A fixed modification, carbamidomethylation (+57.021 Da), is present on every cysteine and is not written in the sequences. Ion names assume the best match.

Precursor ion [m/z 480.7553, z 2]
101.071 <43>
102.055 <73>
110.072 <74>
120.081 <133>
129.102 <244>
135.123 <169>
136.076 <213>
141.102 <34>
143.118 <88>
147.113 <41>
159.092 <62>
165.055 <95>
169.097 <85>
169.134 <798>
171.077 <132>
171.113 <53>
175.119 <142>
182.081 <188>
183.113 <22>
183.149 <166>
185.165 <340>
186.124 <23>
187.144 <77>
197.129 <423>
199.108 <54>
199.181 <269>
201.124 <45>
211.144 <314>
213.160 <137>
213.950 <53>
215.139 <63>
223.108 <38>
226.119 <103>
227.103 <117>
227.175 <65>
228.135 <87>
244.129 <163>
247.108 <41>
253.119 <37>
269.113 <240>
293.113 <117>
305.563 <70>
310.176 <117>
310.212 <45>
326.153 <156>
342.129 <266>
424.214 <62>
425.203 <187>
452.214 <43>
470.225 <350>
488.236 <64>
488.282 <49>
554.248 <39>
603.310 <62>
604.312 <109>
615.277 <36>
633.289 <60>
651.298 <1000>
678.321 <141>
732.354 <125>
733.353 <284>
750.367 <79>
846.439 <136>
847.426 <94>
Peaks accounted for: 102.055 [imm. E], 136.076 [imm. Y], 182.081 [y1], 183.149 [a2], 211.144 [b2], 269.113 [y4-NH3^2+], 310.176 [y2], 310.212 [b3], 326.153 [y5^2+], 342.129 [int(PED)], 424.214 [y7^2+], 425.203 [y3], 470.225 [int(PEDK)], 554.248 [y4], 633.289 [y5-H2O], 651.298 [y5], 732.354 [y6-H2O], 750.367 [y6], 847.426 [y7]
Candidate: IPVPEDKY
Posterior probability: 0.99
Mods: none
Formula: C45H69N9O14
Calculated monoisotopic mass: 959.4964 Da
Bond coverage: 7 of 7
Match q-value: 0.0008
Source protein: ATP synthase peripheral stalk subunit d, mitochondrial (Atp5pd, Q9DCX2)
Taxon: Mus musculus
Termini: one end was not made by the enzyme
Order not shown by the fragments: none

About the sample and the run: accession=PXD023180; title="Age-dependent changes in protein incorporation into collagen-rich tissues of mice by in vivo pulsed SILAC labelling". Species sampled: Mus musculus. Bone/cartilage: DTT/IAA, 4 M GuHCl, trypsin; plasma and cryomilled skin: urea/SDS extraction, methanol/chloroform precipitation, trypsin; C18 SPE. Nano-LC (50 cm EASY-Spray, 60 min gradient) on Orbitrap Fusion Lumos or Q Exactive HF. Experimental condition: treatment: pulsed SILAC heavy lysine diet. The peptides come from proteins digested with trypsin. Precursors were fragmented using HCD.